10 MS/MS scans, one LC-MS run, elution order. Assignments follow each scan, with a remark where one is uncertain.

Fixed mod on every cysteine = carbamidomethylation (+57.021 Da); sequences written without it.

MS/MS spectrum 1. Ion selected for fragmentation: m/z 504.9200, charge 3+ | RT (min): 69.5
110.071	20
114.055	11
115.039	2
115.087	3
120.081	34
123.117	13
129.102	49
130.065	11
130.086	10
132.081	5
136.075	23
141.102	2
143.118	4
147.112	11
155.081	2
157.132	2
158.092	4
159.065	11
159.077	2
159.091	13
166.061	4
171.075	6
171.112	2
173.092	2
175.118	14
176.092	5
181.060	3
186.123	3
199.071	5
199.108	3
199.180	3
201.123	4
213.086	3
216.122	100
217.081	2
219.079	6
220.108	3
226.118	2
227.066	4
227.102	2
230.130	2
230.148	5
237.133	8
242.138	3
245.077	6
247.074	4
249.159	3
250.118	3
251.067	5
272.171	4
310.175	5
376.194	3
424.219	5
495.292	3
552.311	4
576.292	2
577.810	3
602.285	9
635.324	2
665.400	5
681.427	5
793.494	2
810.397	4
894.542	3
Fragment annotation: [(147.112, "y1"), (310.175, "y2"), (424.219, "y3"), (552.311, "y4"), (665.400, "y5"), (793.494, "y6"), (894.542, "y7"), (577.810, "y9 2+"), (635.324, "y10 2+"), (602.285, "b10 2+"), (129.102, "y1-H2O"), (130.086, "y1-NH3"), (136.075, "imm(Y)")]
Peptide call: [Carbamyl]-AEDMETKIKNYK
Assignment confidence: 90%
PTMs: carbamylation on the N-terminus | Calculated monoisotopic mass: 1511.7290 Da | Backbone bonds with an ion: 9 of 11 | Precursor neutral mass: 1511.738 Da

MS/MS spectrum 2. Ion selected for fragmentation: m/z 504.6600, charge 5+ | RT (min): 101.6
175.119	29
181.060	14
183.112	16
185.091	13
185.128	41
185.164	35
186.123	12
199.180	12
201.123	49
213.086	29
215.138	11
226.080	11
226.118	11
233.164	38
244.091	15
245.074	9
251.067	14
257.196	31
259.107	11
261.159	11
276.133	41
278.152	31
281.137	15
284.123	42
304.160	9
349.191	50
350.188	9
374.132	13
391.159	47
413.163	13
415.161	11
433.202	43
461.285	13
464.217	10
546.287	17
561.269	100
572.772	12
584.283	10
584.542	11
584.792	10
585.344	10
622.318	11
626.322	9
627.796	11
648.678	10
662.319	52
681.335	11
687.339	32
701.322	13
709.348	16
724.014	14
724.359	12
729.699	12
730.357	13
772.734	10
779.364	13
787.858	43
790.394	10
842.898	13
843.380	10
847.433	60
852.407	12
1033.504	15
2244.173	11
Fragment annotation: [(278.152, "y2"), (349.191, "y3"), (464.217, "y4"), (561.269, "y5"), (281.137, "y5 2+"), (662.319, "y6"), (847.433, "y8"), (1033.504, "y9"), (787.858, "y14 2+"), (648.678, "y17 3+"), (729.699, "y19 3+"), (185.128, "b2"), (572.772, "y10-H2O 2+"), (842.898, "y15-H2O 2+"), (843.380, "y15-NH3 2+"), (284.123, "PDA internal"), (391.159, "FQD internal"), (413.163, "PAED internal"), (415.161, "PDAM internal")]
Peptide call: ALFQDIKKPAEDEWGKTPDAMK at M+1
Assignment confidence: 90%
PTMs: none | Calculated monoisotopic mass: 2517.2574 Da | Backbone bonds with an ion: 11 of 21 | Precursor neutral mass: 2518.264 Da (M+1 peak)

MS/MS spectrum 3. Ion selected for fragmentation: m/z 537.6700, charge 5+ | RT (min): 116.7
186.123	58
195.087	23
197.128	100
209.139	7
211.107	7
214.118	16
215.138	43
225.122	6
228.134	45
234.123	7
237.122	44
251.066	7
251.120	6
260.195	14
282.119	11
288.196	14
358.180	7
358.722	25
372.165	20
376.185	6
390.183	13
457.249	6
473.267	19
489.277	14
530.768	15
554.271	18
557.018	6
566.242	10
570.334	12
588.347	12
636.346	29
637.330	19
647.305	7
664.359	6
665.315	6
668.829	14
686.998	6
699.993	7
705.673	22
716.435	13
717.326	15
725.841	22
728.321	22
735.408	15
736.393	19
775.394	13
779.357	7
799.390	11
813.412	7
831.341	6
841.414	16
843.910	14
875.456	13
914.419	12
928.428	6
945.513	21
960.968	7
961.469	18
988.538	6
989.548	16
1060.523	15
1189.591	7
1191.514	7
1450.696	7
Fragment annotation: [(260.195, "y2"), (716.435, "y6"), (358.722, "y6 2+"), (945.513, "y8"), (473.267, "y8 2+"), (1060.523, "y9"), (530.768, "y9 2+"), (1189.591, "y10"), (668.829, "y11 2+"), (1450.696, "y12"), (725.841, "y12 2+"), (775.394, "y13 2+"), (843.910, "y14 2+"), (960.968, "y16 2+"), (705.673, "y18 3+"), (717.326, "y12-NH3 2+"), (225.122, "b2-H2O"), (215.138, "a2"), (282.119, "GHS internal"), (372.165, "HSF internal"), (961.469, "y16 2+ M+1")]
Peptide call: EIINVGHSFHVNFEDNDNRSVLK at M+1
Assignment confidence: 90%
PTMs: none | Calculated monoisotopic mass: 2682.3150 Da | Backbone bonds with an ion: 11 of 22 | Precursor neutral mass: 2683.314 Da (M+1 peak)

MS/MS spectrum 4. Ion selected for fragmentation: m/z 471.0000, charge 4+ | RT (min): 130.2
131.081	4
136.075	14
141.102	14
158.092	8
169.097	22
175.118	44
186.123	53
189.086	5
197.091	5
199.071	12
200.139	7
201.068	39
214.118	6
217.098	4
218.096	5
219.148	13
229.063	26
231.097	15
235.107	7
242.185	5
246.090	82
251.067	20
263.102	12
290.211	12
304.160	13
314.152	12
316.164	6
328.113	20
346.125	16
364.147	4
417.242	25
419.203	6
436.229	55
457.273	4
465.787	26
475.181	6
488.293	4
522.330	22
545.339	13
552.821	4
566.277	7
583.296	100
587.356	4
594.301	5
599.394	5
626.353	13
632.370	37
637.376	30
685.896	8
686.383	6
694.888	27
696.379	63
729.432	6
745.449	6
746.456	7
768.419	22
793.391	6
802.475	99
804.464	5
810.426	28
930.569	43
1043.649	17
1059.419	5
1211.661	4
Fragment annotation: [(175.118, "y1"), (304.160, "y2"), (417.242, "y3"), (545.339, "y4"), (632.370, "y5"), (745.449, "y6"), (802.475, "y7"), (930.569, "y8"), (465.787, "y8 2+"), (1043.649, "y9"), (522.330, "y9 2+"), (637.376, "y11 2+"), (694.888, "y12 2+"), (768.419, "y13 2+"), (246.090, "b2"), (158.092, "y1-NH3"), (457.273, "y8-NH3 2+"), (229.063, "b2-NH3"), (218.096, "a2"), (186.123, "KG internal"), (214.118, "NV internal"), (231.097, "TE internal"), (235.107, "FD-CO internal"), (242.185, "LK internal"), (263.102, "FD internal"), (328.113, "DTE-H2O internal"), (346.125, "DTE internal"), (364.147, "FDT internal"), (746.456, "y6 M+1")]
Peptide call: MNVFDTELKGLSKIER at M+1
Assignment confidence: 85%
PTMs: none | Calculated monoisotopic mass: 1878.9873 Da | Backbone bonds with an ion: 13 of 15 | Precursor neutral mass: 1879.971 Da (M+1 peak)

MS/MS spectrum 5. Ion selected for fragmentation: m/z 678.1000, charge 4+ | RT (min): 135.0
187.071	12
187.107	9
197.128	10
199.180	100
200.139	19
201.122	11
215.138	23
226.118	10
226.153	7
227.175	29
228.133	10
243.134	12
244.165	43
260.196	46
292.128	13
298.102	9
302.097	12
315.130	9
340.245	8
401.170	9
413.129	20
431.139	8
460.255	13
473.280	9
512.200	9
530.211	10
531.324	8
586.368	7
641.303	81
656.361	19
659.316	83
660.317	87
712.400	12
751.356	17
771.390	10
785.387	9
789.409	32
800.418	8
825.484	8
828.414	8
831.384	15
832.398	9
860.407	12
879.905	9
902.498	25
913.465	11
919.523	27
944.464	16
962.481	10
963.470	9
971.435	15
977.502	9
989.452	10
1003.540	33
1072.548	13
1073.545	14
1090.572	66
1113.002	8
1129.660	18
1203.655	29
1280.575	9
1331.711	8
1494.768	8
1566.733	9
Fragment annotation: [(260.196, "y2"), (531.324, "y4"), (789.409, "y6"), (902.498, "y7"), (1003.540, "y8"), (1090.572, "y9"), (1203.655, "y10"), (1331.711, "y11"), (1494.768, "y12"), (913.465, "y15 2+"), (977.502, "y16 2+"), (785.387, "y20 3+"), (828.414, "y21 3+"), (227.175, "b2"), (771.390, "y6-H2O"), (1072.548, "y9-H2O"), (1073.545, "y9-NH3"), (199.180, "a2"), (302.097, "GED internal"), (431.139, "EGED internal")]
Peptide call: LLEGEDVKTTEYQLSTLEERDIK
Assignment confidence: 99%
PTMs: none | Calculated monoisotopic mass: 2708.3756 Da | Backbone bonds with an ion: 13 of 22 | Precursor neutral mass: 2708.371 Da

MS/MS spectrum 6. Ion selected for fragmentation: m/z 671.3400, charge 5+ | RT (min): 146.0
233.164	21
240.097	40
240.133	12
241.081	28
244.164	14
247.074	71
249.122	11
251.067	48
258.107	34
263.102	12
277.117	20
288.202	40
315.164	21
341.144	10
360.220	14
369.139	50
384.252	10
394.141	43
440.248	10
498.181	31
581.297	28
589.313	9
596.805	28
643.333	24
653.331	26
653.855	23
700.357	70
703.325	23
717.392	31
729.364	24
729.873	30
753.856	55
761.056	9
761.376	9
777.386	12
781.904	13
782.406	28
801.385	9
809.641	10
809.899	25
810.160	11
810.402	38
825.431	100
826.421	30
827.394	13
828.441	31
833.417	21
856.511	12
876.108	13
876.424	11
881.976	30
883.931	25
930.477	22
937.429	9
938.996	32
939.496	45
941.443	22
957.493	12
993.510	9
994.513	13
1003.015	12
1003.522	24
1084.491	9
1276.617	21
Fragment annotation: [(360.220, "y5 2+"), (596.805, "y9 2+"), (717.392, "y11 2+"), (781.904, "y12 2+"), (825.431, "y13 2+"), (881.976, "y14 2+"), (938.996, "y15 2+"), (1003.015, "y16 2+"), (761.056, "y18 3+"), (589.313, "y4-NH3"), (930.477, "y15-NH3 2+"), (994.513, "y16-NH3 2+"), (782.406, "y12 2+ M+1"), (939.496, "y15 2+ M+1"), (1003.522, "y16 2+ M+1")]
Peptide call: VQEQELKSEFEQNLSEKLSEQELQFRR at M+1
Assignment confidence: 75%
Could also be: VQ[Deamidated]EQELKSEFEQNLSEKLSEQELQFRR, 5%
Precursor neutral mass: 3351.664 Da (M+1 peak)

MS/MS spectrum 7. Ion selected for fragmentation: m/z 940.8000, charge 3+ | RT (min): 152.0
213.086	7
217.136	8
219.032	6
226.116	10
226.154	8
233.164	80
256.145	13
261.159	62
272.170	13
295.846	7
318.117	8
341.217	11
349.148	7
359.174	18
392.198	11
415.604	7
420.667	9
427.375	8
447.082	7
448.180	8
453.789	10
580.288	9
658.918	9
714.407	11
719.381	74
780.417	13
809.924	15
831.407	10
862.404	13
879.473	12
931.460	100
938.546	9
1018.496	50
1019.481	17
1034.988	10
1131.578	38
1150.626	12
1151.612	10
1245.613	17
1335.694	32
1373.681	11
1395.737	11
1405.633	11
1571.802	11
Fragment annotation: [(272.170, "y2"), (719.381, "y6"), (931.460, "y8"), (1018.496, "y9"), (1131.578, "y10"), (1245.613, "y11"), (261.159, "b2"), (392.198, "b3"), (714.407, "b6-H2O"), (233.164, "a2"), (213.086, "PD internal"), (341.217, "LNL internal"), (349.148, "GQY internal"), (359.174, "MLN internal")]
Peptide call: FIMLNLMHETTDKNLSPDGQYVPR at M+1
Assignment confidence: 90%
PTMs: none | Calculated monoisotopic mass: 2818.3782 Da | Backbone bonds with an ion: 8 of 23 | Precursor neutral mass: 2819.378 Da (M+1 peak)

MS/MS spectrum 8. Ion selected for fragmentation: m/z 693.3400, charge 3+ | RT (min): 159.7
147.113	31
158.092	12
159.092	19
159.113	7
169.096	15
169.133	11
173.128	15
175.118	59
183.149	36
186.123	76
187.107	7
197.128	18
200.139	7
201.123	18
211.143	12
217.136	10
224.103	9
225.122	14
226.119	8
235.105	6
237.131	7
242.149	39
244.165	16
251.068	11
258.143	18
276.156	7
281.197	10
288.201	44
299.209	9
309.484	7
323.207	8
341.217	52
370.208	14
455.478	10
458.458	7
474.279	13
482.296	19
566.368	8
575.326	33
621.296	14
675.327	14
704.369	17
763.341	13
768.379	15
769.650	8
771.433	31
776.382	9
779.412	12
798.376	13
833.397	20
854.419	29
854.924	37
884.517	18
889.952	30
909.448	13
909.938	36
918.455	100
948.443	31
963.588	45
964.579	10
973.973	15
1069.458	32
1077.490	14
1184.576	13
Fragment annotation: [(175.118, "y1"), (288.201, "y2"), (474.279, "y3"), (575.326, "y4"), (704.369, "y5"), (948.443, "y7"), (1077.490, "y8"), (854.419, "y13 2+"), (918.455, "y14 2+"), (242.149, "b2"), (370.208, "b3"), (158.092, "y1-NH3"), (909.448, "y14-H2O 2+"), (909.938, "y14-NH3 2+"), (973.973, "y15-NH3 2+"), (225.122, "b2-NH3"), (159.092, "imm(W)"), (854.924, "y13 2+ M+1")]
Peptide call: LQQLFRDVEDEETWIR at M+1
Assignment confidence: 90%
PTMs: none | Calculated monoisotopic mass: 2076.0276 Da | Backbone bonds with an ion: 9 of 15 | Precursor neutral mass: 2076.998 Da (M+1 peak)

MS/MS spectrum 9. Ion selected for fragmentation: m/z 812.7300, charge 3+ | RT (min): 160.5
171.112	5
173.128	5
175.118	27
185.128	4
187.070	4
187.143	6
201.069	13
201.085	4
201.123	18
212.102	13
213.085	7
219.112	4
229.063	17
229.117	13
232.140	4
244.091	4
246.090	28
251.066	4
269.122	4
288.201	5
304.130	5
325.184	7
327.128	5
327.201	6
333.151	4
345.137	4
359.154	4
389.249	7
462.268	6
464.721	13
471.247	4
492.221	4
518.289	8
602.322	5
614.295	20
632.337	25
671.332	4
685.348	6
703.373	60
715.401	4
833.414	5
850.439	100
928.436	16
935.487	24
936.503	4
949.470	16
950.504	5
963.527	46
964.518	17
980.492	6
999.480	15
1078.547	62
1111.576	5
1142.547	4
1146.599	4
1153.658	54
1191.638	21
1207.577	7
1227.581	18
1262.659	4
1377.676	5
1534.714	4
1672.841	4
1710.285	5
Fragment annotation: [(175.118, "y1"), (288.201, "y2"), (389.249, "y3"), (518.289, "y4"), (632.337, "y5"), (703.373, "y6"), (850.439, "y7"), (963.527, "y8"), (1078.547, "y9"), (1191.638, "y10"), (1262.659, "y11"), (1377.676, "y12"), (246.090, "b2"), (833.414, "y7-NH3"), (229.063, "b2-NH3"), (185.128, "AL internal"), (187.070, "DA internal"), (201.123, "LD-CO internal"), (212.102, "NP internal"), (219.112, "FA internal"), (229.117, "LD internal"), (244.091, "QD internal"), (327.128, "TQD-H2O internal"), (327.201, "PTK internal"), (345.137, "TQD internal"), (359.154, "QET internal"), (685.348, "PTKQET internal")]
Peptide call: MNPTKQETQDALDIFANETLR at M+1
Assignment confidence: 70%
Could also be: MNPTKQETQ[Deamidated]DALDIFANETLR, 10%; MNPTKQ[Deamidated]ETQDALDIFANETLR, 10%
Precursor neutral mass: 2435.168 Da (M+1 peak)

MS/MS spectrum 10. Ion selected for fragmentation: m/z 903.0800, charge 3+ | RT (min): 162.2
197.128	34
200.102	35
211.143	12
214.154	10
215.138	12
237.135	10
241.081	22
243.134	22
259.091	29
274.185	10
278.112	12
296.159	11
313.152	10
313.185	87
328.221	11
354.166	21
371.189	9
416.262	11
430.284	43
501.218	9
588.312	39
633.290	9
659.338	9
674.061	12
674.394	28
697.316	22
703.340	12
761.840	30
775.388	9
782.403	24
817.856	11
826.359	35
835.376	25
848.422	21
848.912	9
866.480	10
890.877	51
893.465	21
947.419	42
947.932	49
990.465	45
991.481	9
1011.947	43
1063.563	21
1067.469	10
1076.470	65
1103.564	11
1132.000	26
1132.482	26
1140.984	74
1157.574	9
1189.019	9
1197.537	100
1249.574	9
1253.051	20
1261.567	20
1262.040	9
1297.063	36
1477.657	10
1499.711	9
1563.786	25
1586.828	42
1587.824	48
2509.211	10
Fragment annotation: [(274.185, "y2"), (430.284, "y3"), (633.290, "y11 2+"), (697.316, "y12 2+"), (761.840, "y13 2+"), (826.359, "y14 2+"), (890.877, "y15 2+"), (947.419, "y16 2+"), (1011.947, "y17 2+"), (1076.470, "y18 2+"), (1140.984, "y19 2+"), (1197.537, "y20 2+"), (1261.567, "y21 2+"), (1297.063, "y22 2+"), (313.185, "b3"), (817.856, "y14-NH3 2+"), (1067.469, "y18-H2O 2+"), (1132.000, "y19-H2O 2+"), (1132.482, "y19-NH3 2+"), (1189.019, "y20-NH3 2+"), (1253.051, "y21-NH3 2+"), (296.159, "b3-NH3"), (200.102, "AQ internal"), (215.138, "LE-CO internal"), (241.081, "EE-H2O internal"), (243.134, "LE internal"), (259.091, "EE internal"), (371.189, "QLE internal"), (501.218, "LEEE internal")]
Peptide call: IAQLEEELEEEQGNMEAMSDRVR at M+1
Assignment confidence: 90%
PTMs: none | Calculated monoisotopic mass: 2705.2273 Da | Backbone bonds with an ion: 14 of 22 | Precursor neutral mass: 2706.218 Da (M+1 peak)

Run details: In terms of species, the sample is from Homo sapiens. The digest was prepared with trypsin. Peptide fragmentation: HCD.